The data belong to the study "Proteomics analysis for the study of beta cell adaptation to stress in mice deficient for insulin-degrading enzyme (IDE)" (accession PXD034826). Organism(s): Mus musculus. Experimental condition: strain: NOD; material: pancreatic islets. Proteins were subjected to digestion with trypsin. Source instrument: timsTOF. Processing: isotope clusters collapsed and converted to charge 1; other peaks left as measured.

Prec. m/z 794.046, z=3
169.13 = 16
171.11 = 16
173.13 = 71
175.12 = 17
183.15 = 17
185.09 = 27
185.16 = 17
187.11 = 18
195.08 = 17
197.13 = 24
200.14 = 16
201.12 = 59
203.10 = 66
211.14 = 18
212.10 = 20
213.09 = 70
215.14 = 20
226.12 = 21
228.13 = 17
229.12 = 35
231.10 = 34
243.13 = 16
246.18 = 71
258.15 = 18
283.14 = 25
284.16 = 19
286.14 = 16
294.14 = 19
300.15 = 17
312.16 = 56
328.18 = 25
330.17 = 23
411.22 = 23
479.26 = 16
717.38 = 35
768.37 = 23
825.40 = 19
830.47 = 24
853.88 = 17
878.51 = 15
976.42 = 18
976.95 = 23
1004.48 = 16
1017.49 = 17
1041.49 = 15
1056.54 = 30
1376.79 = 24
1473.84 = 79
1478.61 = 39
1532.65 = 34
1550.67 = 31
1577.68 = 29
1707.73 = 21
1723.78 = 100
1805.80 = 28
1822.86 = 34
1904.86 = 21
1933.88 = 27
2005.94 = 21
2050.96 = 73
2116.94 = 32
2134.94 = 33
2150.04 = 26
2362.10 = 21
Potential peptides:
  ETVVEVPQVTWEDIGGLEDVK with a calcium ion in place of two protons (+37.947 Da) (unlocalised) (prob. 40%)
Explained peaks: 246.18 y2+ | 717.38 y7+ | 830.47 y8+ | 1723.78 y15+ | 1822.86 y16+ | 2050.96 y18+ | 2150.04 y19+ | 231.10 b2+ | 330.17 b3+ | 1550.67 b13+ | 2134.94 b19+ | 853.88 y15-NH3++ | 1933.88 y17-H2O+ | 213.09 b2-H2O+ | 312.16 b3-H2O+ | 411.22 b4-H2O+ | 1532.65 b13-H2O+ | 2116.94 b19-H2O+ | 203.10 a2+ | 169.13 internal-VP-CO | 171.11 internal-IG | 173.13 internal-TV-CO | 197.13 internal-VP | 200.14 internal-QV-CO | 201.12 internal-TV | 215.14 internal-LE-CO | 226.12 internal-PQ | 228.13 internal-QV | 229.12 internal-VE | 243.13 internal-LE | 286.14 internal-DIG | 300.15 internal-GLE | 328.18 internal-VVE